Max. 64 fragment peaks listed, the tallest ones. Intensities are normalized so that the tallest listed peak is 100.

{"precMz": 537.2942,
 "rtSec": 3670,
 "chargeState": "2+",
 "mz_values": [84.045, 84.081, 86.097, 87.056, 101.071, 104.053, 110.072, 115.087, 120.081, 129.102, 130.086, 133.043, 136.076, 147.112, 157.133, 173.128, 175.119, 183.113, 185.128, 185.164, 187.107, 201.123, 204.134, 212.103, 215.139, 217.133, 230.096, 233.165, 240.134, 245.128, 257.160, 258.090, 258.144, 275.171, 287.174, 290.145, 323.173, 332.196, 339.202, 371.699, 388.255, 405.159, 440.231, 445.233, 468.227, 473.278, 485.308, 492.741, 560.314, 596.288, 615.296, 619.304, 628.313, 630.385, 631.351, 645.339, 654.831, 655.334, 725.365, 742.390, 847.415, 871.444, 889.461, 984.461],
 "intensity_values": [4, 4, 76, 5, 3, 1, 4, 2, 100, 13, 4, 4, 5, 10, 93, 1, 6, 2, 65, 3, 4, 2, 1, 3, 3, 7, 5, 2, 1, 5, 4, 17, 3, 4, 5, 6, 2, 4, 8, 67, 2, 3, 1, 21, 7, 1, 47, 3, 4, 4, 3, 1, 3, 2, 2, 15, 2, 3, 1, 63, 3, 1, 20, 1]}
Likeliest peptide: AIFPC(+57.02)PLQK, 0.99
Molecular formula: C50H80N12O12S
Calculated mass: 1072.5739 Da
Neutral mass: 1072.574 Da
Residues whose order the peaks leave open: A1-I2
Fragment matches: 120.081 [F immonium]; 157.133 [a2]; 86.097 [L/I immonium]; 371.699 [y6++]; 185.128 [b2]; 742.390 [y6]; 485.308 [y4]; 445.233 [y7++]; 889.461 [y7]; 258.090 [PC(+57.02) internal]; 645.339 [y5]; 129.102 [y1-H2O]; 147.112 [y1]; 339.202 [PLQ internal]; 468.227 [PC(+57.02)PL internal]; 217.133 [FP-CO internal]; 230.096 [PC(+57.02)-CO internal]; 245.128 [FP internal]; 84.045 [Q-NH3 immonium]; 84.081 [K-NH3 immonium]; 133.043 [C(cam) immonium]; 275.171 [y2]; 130.086 [y1-NH3]; 596.288 [PC(+57.02)PLQ internal]; 332.196 [b3]; 257.160 [y2-H2O]; 628.313 [y5-NH3]; 258.144 [y2-NH3]; 101.071 [Q immonium]; 405.159 [FPC(+57.02) internal]; 323.173 [y5++]; 388.255 [y3]; 725.365 [y6-NH3]

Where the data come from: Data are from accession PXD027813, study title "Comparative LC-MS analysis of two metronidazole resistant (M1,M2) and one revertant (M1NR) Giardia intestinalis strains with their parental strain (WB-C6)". The sample material stems from Giardia lamblia ATCC 50803. Recorded for this sample: material: trophozoite cells; medium: TYI-S-33; strain: WB-C6; genotype: parental, metronidazole sensitive. Proteins were cut into peptides with trypsin. The measurements used Q Exactive Plus as the mass spectrometer and HCD for fragmentation.